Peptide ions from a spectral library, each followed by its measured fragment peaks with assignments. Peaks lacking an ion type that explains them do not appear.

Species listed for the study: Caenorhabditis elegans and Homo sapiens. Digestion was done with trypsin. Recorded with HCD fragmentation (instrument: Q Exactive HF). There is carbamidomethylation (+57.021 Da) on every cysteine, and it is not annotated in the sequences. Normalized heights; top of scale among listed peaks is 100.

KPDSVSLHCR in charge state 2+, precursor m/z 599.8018
84.081	100 "immonium K-NH3"
101.107	6 "a1"
110.071	24 "immonium H"
158.092	8 "y1-NH3"
175.118	37 "y1"
209.127	7 "b2-NH3"
226.155	13 "b2"
323.171	6 "b3-H2O"
672.325	14 "y5"
858.418	13 "y7"
973.456	10 "y8"
1070.497	30 "y9"
How sure: 99%

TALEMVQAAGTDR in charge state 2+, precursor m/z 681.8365
101.071	26 "immonium Q"
102.055	19 "immonium E"
145.097	51 "a2"
158.092	20 "y1-NH3"
173.092	100 "b2"
175.119	98 "y1"
215.139	23 "internal-LE-CO"
243.134	55 "internal-LE"
286.176	29 "b3"
374.174	14 "internal-LEM"
415.220	12 "b4"
448.214	30 "y4"
519.250	28 "y5"
590.288	61 "y6"
701.322	19 "y7-NH3"
718.350	71 "y7"
817.414	68 "y8"
948.456	66 "y9"
1077.501	36 "y10"
How sure: 99%

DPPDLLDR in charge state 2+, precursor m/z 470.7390
70.065	100 "immonium P"
86.096	76 "immonium L/I"
88.039	4 "a1"
175.119	24 "y1"
185.092	74 "a2"
199.180	20 "internal-LL-CO"
213.087	20 "b2"
227.175	6 "internal-LL"
326.172	3 "internal-PDL"
403.230	5 "y3"
516.313	17 "y4"
631.338	9 "y5"
728.392	33 "y6"
How sure: 99%

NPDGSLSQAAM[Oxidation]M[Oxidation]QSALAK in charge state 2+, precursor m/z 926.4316
129.102	56 "y1-H2O"
130.086	51 "y1-NH3"
147.113	83 "y1"
195.076	63 "b2-NH3"
201.124	89 "y2-NH3"
212.103	83 "b2"
218.149	95 "y2"
309.118	48 "b3-H2O"
310.102	33 "b3-NH3"
331.236	29 "y3"
402.267	29 "y4"
453.172	40 "b5-H2O"
454.157	49 "b5-NH3"
489.305	43 "y5"
567.239	30 "b6-NH3"
847.432	60 "y8-CH4SO"
918.468	51 "y9-CH4SO"
941.443	34 "b10"
982.471	38 "y9"
989.510	48 "y10-CH4SO"
1053.508	51 "y10"
1204.603	100 "y12-CH4SO"
1268.596	58 "y12"
How sure: 99%

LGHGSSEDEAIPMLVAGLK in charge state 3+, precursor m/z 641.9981
147.113	27 "y1"
153.102	18 "b2-H2O"
157.133	31 "internal-AI-CO"
185.129	26 "internal-AI"
195.088	7 "internal-GH"
201.105	19 "internal-PM-CO"
229.100	23 "internal-PM"
245.077	12 "internal-ED"
260.196	22 "y2"
317.217	15 "y3"
342.183	22 "internal-IPM"
388.255	25 "y4"
487.324	21 "y5"
569.307	10 "internal-PMLVAG"
600.408	27 "y6"
731.449	17 "y7"
783.327	17 "b8"
828.500	100 "y8"
912.370	29 "b9"
955.417	13 "a10"
965.402	12 "b10-H2O"
983.405	67 "b10"
How sure: 99%